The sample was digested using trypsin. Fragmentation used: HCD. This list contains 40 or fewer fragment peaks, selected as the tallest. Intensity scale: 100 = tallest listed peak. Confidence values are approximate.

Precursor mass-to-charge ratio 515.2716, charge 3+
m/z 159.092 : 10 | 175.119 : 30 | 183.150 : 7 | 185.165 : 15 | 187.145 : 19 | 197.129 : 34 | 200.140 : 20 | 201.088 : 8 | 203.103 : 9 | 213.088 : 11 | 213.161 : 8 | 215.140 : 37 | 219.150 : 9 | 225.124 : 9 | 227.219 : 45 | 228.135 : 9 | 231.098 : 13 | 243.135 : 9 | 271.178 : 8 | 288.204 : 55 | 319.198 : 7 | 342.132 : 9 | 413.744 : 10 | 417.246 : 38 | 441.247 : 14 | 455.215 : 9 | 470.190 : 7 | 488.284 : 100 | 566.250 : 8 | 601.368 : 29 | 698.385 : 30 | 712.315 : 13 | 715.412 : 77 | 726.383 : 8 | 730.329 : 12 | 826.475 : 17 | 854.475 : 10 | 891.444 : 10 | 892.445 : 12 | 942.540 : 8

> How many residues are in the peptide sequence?
The peptide is 14 residues long.

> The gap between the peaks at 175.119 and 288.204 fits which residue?
The spacing of 113.085 matches leucine or isoleucine (L/I), whose residue mass is 113.084.

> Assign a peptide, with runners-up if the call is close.
EIETEAGVNLAELR - almost certain

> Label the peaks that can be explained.
y1: 175.119
y2: 288.204
y3: 417.246
y4: 488.284
y5: 601.368
y6: 715.412
y9: 942.540
b2: 243.135
b7: 730.329
y2-NH3: 271.178
y6-NH3: 698.385
y8-NH3: 854.475
b2-H2O: 225.124
b4-H2O: 455.215
b7-H2O: 712.315
a2: 215.140
NL-CO internal: 200.140
EA internal: 201.088
ET-CO internal: 203.103
ET-H2O internal: 213.088
NL internal: 228.135
ET internal: 231.098

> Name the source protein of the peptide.
Cytochrome b-c1 complex subunit Rieske, mitochondrial (uqcrfs1, A7MCR1), residues 182 to 195.

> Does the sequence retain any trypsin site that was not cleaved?
No, none.